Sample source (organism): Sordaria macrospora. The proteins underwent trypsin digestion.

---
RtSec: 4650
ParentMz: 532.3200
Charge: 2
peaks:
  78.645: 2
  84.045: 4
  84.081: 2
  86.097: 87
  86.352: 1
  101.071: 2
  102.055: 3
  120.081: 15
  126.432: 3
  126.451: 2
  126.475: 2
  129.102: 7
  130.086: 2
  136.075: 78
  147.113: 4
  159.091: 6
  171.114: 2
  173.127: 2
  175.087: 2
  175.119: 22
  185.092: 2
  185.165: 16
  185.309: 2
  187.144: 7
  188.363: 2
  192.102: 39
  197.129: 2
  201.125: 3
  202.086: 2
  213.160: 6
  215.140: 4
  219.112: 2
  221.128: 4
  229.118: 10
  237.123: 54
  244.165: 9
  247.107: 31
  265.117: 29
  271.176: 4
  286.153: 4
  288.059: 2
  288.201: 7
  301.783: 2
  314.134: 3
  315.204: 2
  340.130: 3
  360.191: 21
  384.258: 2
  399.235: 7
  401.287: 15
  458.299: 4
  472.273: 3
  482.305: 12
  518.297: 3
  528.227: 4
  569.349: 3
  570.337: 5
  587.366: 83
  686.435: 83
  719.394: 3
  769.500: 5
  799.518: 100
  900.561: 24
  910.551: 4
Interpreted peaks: imm(L/I) 86.10, imm(Y) 136.08, imm(W) 159.09, y(1) 175.12, internal IV-28 185.17, internal TI-28 187.14, internal TI-18 197.13, internal IV 213.16, internal TI 215.14, a(2) 237.12, b(2)-18 247.11, b(2) 265.12, y(2)-17 271.18, internal VW 286.15, y(2) 288.20, b(3)-18 360.19, y(3)-17 384.26, y(3) 401.29, y(4)-17 570.34, y(4) 587.37, y(5) 686.44, y(6) 799.52, y(7) 900.56
ID: YTIVWLLR
Conf.: secure, 99%
Modified residues: none; Mass error: +2.7 ppm; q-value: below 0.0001; Order not shown by the fragments: none